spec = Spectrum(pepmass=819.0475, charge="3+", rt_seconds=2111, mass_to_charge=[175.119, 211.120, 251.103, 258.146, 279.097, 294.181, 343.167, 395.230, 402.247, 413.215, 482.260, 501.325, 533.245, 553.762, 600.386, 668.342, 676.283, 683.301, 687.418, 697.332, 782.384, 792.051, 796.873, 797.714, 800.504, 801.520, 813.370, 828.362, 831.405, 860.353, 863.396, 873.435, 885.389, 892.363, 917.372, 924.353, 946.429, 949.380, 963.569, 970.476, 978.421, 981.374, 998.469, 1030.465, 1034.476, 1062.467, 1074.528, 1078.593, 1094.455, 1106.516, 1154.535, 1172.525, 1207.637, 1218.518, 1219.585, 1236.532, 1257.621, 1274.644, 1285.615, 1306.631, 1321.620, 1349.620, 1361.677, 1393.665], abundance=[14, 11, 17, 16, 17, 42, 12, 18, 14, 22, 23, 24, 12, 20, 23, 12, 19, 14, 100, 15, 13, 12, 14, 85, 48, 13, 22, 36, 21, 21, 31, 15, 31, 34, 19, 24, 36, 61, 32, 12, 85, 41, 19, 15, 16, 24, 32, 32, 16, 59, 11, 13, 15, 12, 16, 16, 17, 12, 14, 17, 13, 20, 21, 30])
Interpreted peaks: {"211.12": "b2-NH3", "251.10": "internal DY-CO", "258.15": "internal GIS", "279.10": "internal DY", "294.18": "y2", "395.23": "y3", "482.26": "y4", "553.76": "y8++", "676.28": "b5", "683.30": "y5-NH3", "697.33": "y11++", "782.38": "y13++", "796.87": "b14++", "797.71": "parent-CH4SO+++", "813.37": "parent-NH3+++", "828.36": "b7-CH4SO", "863.40": "y6", "885.39": "b8-CH4SO", "892.36": "b7", "949.38": "b8", "978.42": "y7", "998.47": "b9-CH4SO", "1034.48": "a9", "1062.47": "b9", "1106.52": "y8", "1218.52": "b11-H2O", "1236.53": "b11", "1285.62": "b12-CH4SO", "1306.63": "y10", "1321.62": "a12", "1349.62": "b12", "1393.67": "y11"}
Peptide call: ARDWM[+15.9949]TDGISSLKDYW[+31.9898]STFK (60%); or ARDW[+15.9949]MTDGISSLKDYW[+31.9898]STFK (10%); or something unlisted (30%)

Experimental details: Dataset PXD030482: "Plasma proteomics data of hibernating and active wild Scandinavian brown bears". Organism(s): Ursus arctos arctos. The sample: material: blood plasma (EDTA); extract: 50K MWCO filter permeate. For digestion, trypsin was used. The mass spectrometer used was Q Exactive HF, with HCD as the fragmentation method.